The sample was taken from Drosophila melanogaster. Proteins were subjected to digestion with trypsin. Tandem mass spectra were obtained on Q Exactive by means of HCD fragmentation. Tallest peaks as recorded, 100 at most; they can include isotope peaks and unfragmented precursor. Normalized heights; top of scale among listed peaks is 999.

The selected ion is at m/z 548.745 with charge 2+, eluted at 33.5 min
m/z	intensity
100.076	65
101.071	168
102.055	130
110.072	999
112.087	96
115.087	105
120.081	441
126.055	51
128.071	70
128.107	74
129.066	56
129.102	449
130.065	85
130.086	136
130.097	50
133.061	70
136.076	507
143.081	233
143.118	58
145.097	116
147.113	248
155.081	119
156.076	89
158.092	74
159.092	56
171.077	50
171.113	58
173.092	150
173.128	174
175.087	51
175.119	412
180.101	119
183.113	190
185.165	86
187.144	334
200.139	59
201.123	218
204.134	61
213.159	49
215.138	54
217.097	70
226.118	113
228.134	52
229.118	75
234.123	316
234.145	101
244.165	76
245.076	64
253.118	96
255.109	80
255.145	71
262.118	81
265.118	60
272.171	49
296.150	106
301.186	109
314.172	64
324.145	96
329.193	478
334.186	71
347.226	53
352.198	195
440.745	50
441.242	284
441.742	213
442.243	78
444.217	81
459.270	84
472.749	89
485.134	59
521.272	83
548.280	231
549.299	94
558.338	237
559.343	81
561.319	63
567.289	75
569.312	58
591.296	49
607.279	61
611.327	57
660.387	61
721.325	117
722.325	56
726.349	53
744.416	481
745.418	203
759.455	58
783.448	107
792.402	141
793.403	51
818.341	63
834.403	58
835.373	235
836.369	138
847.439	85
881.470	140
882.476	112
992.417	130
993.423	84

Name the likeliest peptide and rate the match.
* NFNNYN(+0.98)GPR 99%

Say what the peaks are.
immonium R-NH3: 112.09
immonium F: 120.08
immonium Y: 136.08
y1-NH3: 158.09
y1: 175.12
a2: 234.12
y2-NH3: 255.15
b2: 262.12
y2: 272.17
y3: 329.19
y4: 444.22
y5: 607.28
y6: 721.33
y6 iso1: 722.33
y7-NH3: 818.34
y7: 835.37
y7 iso1: 836.37